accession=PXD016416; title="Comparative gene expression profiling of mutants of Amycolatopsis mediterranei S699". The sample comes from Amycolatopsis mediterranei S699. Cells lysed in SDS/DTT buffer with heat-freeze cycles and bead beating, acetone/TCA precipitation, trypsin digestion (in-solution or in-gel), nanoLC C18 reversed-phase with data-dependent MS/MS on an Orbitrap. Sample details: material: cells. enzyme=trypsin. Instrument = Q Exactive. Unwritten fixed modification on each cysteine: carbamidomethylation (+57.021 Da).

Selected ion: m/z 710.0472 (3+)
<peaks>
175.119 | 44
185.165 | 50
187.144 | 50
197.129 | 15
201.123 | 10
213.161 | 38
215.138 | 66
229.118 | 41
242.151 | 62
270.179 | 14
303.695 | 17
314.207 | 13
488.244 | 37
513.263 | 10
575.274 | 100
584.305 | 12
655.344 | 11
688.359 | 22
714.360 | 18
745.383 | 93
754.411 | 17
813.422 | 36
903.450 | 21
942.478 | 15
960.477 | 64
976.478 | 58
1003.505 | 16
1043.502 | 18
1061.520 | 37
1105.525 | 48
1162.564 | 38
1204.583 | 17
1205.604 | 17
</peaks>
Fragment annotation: y1 +R (175.119), y4 +PTD (488.244), y5 +S (575.274), y6 +I (688.359), y7 +G (745.383), y9 +GT (903.450), y10 +G (960.477), y11 +T (1061.520), y12 +T (1162.564), b3 +GAL (242.151), b7 (584.305), b8 +A (655.344), b9 +V (754.411), y10-H2O (942.478), y11-H2O (1043.502), internal VL-CO (185.165), internal LT-CO (187.144), internal LT-H2O (197.129), internal IS (201.123), internal VL (213.161), internal LT (215.138), internal VAV (270.179), internal VLT (314.207)
Ranking:
1. GALADGVAVVLTTGGTGISPTDR, 99%
Monoisotopic mass: 2127.1172 Da; Precursor error: +1.2 ppm; Explained intensity: 75%; Backbone bonds with an ion: 13 of 22; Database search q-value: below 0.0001; Protein match: Molybdenum cofactor biosynthesis protein B (RAM_43735, A0A9R0UDL0); Observed mass: 2127.120 Da; Order taken from the database: G1-L3, A4-V7, V10-L11, G15-T16, P20-D22